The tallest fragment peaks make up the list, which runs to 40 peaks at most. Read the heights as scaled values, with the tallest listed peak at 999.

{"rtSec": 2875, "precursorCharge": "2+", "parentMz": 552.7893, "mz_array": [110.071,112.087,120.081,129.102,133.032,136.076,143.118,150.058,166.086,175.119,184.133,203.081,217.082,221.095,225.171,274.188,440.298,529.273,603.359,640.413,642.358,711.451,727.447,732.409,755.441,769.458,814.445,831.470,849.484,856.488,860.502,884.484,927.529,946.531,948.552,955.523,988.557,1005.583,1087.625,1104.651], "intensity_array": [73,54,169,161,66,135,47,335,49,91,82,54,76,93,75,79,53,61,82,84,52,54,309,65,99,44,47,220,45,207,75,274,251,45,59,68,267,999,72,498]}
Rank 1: DEKRLLEAM [99%]
Mods: none | Formula: C46H81N13O16S | Calculated monoisotopic mass: 1103.5645 Da | Mass error: -0.4 ppm | Intensity explained: 36% | From protein: 5'-3' exoribonuclease 1 (XRN1, Q8IZH2) | Location: 570-578 | Precursor neutral mass: 1103.564 Da | Residues the ladder does not order: D1-E2
Labelled peaks:
  112.087 R-NH3 immonium
  150.058 y1
  217.082 a2
  221.095 y2
  529.273 b4
  642.358 b5
  727.447 a6
  732.409 y6
  755.441 b6
  856.488 a7
  860.502 y7
  884.484 b7
  927.529 a8
  955.523 b8
Apparently also in the isolation window: RLAVYIDRV (2+), giving y2 274.188, b4 440.298, b5 603.359, b7 831.470, y8 948.552

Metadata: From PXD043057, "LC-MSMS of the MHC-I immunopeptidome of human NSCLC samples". The sample was prepared from Homo sapiens. Sample details: material: lung tumor tissue; clinical group: non-small cell lung carcinoma; extract: MHC class I immunoprecipitation (W6/32), eluted peptides. The peptides were analyzed without enzymatic digestion. Note that the instrument was orbitrap.